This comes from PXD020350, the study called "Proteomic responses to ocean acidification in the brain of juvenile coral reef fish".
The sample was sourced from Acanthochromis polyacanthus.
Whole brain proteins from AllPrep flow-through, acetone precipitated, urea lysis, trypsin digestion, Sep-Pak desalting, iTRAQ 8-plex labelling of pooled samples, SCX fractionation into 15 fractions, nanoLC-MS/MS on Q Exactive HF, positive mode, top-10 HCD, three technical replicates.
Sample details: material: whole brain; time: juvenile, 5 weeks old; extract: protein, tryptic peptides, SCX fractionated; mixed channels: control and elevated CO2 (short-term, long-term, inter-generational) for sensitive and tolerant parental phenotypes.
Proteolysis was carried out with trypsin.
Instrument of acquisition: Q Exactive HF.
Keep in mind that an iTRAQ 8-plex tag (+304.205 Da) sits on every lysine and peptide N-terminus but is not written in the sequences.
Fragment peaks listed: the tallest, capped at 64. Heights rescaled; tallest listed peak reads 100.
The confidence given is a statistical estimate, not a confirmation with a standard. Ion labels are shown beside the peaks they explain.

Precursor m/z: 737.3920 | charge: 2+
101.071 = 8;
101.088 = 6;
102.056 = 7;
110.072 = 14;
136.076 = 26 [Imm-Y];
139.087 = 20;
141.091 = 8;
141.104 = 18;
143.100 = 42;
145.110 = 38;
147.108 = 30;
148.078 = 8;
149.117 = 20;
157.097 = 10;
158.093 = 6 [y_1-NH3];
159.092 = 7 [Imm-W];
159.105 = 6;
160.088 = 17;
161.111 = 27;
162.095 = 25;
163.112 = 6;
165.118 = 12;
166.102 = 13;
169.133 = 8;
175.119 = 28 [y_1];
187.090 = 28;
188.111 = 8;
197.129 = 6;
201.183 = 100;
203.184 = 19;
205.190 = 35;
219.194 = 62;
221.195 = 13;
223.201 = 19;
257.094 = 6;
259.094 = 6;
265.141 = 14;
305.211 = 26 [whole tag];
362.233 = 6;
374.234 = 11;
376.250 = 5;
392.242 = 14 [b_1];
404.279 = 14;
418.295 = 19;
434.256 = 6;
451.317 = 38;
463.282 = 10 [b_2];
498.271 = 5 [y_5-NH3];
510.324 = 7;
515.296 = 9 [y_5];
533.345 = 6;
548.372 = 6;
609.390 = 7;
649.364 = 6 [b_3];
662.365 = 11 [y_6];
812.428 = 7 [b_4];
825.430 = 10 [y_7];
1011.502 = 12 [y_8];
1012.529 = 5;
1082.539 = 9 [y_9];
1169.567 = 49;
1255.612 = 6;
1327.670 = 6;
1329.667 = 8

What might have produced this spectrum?
SAWYFGPVSR
Reliability: high
Runners-up: none

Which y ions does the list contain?
y1, y5, y6, y7, y8 and y9.

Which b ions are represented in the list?
b1, b2, b3 and b4.